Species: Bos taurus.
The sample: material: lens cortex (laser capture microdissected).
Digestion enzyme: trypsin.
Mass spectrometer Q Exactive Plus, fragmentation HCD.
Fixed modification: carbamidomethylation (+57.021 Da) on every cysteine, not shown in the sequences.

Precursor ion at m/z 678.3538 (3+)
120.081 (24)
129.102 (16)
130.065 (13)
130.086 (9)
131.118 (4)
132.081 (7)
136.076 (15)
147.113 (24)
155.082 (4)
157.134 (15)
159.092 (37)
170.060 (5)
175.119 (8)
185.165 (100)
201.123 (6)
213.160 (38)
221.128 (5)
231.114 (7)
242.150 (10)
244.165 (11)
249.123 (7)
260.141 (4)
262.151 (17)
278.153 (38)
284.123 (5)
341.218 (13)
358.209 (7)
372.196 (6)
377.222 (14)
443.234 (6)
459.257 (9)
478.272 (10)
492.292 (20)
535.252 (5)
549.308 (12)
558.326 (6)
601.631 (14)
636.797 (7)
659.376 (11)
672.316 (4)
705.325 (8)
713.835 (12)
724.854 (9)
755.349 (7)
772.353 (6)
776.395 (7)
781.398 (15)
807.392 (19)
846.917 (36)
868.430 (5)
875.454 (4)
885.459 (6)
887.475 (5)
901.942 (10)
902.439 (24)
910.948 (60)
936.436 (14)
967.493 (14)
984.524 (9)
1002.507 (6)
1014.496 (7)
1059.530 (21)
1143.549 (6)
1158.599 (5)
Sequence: VLQMLRENLEEEATVMK
Posterior probability: 0.99
Molecular formula: C86H149N23O29S2 | Calculated mass: 2032.0333 Da | Error: +3.1 ppm | Intensity explained: 58% | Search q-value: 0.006 | Observed mass: 2032.040 Da
Peak identities: 147.113 (y1+), 278.153 (y2+), 377.222 (y3+), 478.272 (y4+), 549.308 (y5+), 807.392 (y7+), 936.436 (y8+), 724.854 (y12++), 781.398 (y13++), 846.917 (y14++), 910.948 (y15++), 967.493 (y16++), 213.160 (b2+), 341.218 (b3+), 984.524 (b8+), 129.102 (y1-H2O+), 130.086 (y1-NH3+), 260.141 (y2-H2O+), 901.942 (y15-H2O++), 902.439 (y15-NH3++), 185.165 (a2+), 201.123 (internal-TV), 231.114 (internal-VM), 242.150 (internal-LQ)